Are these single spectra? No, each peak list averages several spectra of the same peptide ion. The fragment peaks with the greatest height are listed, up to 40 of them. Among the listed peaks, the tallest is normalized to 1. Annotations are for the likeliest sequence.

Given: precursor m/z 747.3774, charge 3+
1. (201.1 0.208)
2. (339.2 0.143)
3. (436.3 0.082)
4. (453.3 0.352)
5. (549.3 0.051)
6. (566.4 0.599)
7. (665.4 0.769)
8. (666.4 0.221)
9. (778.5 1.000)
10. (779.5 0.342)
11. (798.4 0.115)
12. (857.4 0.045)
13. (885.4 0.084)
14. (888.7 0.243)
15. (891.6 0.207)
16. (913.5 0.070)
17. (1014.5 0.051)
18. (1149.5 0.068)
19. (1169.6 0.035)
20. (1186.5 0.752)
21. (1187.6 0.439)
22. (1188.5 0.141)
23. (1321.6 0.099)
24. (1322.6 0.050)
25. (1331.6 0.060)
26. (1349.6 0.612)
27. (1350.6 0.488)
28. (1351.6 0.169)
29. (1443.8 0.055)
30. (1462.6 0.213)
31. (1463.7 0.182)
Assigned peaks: 566.4 -> y5; 665.4 -> y6; 778.5 -> y7; 891.6 -> y8; 1169.6 -> y10; 201.1 -> b2; 798.4 -> b7; 913.5 -> b8; 1014.5 -> b9; 1186.5 -> b11; 1349.6 -> b12; 1462.6 -> b13; 549.3 -> y5-NH3; 1331.6 -> b12-H2O; 885.4 -> a8; 1321.6 -> a12; 888.7 -> y16++ or b16-H2O++; 666.4 -> y6 isotope; 779.5 -> y7 isotope; 1187.6 -> b11 isotope; 1350.6 -> b12 isotope; 1463.7 -> b13 isotope
Shortlist: {"AEYTPHVDTGDYIIVL[Label:13C(6)]NADK": "99%"}
Elemental formula: C94[13C]6H152N24O34; Calculated monoisotopic mass: 2239.1104 Da; Share of listed intensity explained: 86%; Protein match: Large ribosomal subunit protein uL13 (rplM, P0AA10); Position in protein: 42-61; Residues the ladder does not order: A1-E2, Y3-V7, L16-K20

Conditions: Sampled organism(s): Escherichia coli. For these spectra the fragmentation method was HCD. Fragment masses are of low resolution, good to about 0.5 m/z.